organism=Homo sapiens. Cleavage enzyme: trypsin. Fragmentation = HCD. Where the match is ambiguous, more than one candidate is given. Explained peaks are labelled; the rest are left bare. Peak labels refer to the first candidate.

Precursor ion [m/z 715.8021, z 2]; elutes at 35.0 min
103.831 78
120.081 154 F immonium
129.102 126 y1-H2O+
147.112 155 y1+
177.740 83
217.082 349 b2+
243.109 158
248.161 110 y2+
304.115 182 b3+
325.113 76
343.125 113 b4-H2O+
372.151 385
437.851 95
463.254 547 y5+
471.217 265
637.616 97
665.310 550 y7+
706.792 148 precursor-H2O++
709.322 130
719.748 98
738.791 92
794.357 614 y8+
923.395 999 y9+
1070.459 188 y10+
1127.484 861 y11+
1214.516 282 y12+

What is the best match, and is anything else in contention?
TN(deam)SGFEESDSGATK
Probability correct: 0.99

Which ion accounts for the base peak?
Ion: y9+. m/z: 923.395. Corresponds to the last 9 residues (EESDSGATK), charge 1+.

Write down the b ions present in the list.
b2 and b3.

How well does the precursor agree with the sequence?
We calculate m/z 715.7995, so the error is +3.6 ppm.

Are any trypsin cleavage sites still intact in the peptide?
No missed cleavages.